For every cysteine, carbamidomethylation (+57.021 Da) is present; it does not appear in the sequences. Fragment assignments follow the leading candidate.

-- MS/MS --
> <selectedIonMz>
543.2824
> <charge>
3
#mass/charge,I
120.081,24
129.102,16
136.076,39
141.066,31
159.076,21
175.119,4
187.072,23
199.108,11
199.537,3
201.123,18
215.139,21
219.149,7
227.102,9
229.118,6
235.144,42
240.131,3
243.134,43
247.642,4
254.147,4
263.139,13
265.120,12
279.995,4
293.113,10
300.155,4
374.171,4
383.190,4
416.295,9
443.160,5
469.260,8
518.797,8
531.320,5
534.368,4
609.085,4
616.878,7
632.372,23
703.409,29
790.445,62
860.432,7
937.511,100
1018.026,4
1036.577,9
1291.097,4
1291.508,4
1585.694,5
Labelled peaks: F immonium 120.081, Y immonium 136.076, a2 159.076, y1 175.119, b2 187.072, int(DL-CO) 201.123, int(LE-CO) 215.139, int(DL) 229.118, int(YV-CO) 235.144, int(LE) 243.134, int(YV) 263.139, int(EY-CO) 265.120, int(EY) 293.113, b3 300.155, y3 416.295, y8++ 469.260, y9++ 518.797, y4 531.320, y5 632.372, y6 703.409, y7 790.445, y8 937.511, y9 1036.577
Best candidate: ADLEYVFSATDKIR
Estimated confidence: near certain, 99%
Modified residues: none | Calculated monoisotopic mass: 1626.8253 Da | Error: +0.0 ppm | Share of listed intensity explained: 79% | Taxon: Nitrososphaera viennensis

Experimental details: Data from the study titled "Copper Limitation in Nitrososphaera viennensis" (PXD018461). Taxonomy: Nitrososphaera viennensis EN76. The sample: strain: EN76; material: cells; treatment: copper limitation (TETA chelator); time: 13 days; extract: TRIzol protein extract. Proteolytic enzyme: trypsin. The data come from Q Exactive Plus. Charge deconvolution was applied to those fragments whose charge was readable.